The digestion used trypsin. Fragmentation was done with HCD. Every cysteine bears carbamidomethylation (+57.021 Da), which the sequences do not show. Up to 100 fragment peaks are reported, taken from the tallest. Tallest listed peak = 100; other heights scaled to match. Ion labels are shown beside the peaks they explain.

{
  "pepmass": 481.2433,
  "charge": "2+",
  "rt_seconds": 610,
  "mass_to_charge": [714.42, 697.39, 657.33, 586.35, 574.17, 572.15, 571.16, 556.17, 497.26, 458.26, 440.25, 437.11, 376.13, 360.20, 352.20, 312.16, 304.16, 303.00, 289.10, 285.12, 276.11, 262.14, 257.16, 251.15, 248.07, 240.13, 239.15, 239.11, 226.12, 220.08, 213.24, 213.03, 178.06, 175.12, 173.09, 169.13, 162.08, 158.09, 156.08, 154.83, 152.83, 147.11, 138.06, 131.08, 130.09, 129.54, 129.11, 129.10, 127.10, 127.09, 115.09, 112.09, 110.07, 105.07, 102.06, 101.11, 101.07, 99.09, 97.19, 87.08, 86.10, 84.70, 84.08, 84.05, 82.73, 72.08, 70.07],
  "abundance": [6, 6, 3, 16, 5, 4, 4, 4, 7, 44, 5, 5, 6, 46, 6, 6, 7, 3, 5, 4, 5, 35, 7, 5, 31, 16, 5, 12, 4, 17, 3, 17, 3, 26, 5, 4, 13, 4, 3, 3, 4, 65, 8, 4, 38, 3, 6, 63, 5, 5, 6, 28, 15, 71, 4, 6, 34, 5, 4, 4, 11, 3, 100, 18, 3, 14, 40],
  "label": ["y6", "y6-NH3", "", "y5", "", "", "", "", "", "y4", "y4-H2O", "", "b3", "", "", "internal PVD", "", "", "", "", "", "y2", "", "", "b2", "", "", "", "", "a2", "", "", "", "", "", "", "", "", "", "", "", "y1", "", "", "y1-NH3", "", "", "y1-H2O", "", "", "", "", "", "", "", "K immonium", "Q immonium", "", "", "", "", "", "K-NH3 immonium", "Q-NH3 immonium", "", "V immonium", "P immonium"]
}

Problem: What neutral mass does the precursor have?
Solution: 960.472 Da, obtained as 2 × (m/z − 1.00728).

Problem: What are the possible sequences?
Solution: SCQKPVDK
Confidence: good, 95%

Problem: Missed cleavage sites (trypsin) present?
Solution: There are none.

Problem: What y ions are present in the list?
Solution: y1, y2, y4, y5 and y6.

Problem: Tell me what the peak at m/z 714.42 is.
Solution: Ion: y6. m/z: 714.42. Corresponds to the last 6 residues (QKPVDK), charge 1+.

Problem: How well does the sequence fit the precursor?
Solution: m/z calculated: 481.2422. Resulting error: +2.3 ppm.